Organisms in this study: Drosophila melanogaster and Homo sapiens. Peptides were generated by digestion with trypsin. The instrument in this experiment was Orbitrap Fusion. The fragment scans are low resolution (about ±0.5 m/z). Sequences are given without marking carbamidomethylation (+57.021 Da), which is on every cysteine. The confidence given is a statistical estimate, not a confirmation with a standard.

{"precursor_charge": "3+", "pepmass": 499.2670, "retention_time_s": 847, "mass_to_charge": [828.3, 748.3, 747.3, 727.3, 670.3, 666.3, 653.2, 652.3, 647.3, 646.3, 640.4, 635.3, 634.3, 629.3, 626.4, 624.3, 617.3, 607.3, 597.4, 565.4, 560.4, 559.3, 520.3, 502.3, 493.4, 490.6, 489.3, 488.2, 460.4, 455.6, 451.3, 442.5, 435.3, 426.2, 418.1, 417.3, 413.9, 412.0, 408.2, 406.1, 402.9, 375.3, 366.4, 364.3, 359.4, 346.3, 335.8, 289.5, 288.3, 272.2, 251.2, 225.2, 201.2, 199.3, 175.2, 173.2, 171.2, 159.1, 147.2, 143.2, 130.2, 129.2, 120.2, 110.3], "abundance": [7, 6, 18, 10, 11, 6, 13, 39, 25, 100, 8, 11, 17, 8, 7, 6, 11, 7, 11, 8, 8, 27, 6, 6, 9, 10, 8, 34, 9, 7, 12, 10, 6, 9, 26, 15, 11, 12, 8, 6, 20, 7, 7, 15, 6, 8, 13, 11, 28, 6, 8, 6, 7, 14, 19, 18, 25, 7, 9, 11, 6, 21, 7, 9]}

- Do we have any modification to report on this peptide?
  No reportable modification.

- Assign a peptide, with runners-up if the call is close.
  LLHSSNPTSAAELR [0.99]

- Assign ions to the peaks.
  imm. H 110.3
y1 175.2
a2 199.3
y2 288.3
b3-H2O 346.3
b3 364.3
b7++ 375.3
y3 417.3
b8++ 426.2
b4 451.3
b9-H2O++ 460.4
y4 488.2
y4 M+1 489.3
p-H2O+++ 493.4
b5-H2O 520.3
y5 559.3
y5 M+1 560.4
y6-NH3 629.3
b6-H2O 634.3
y6 646.3
y6 M+1 647.3
b6 652.3
b6 M+1 653.2
y7 747.3
y7 M+1 748.3

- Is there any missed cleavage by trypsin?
  Missed cleavages: none.

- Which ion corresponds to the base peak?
  The signal at m/z 646.3 is annotated y6: the last 6 residues (SAAELR), charge 1+.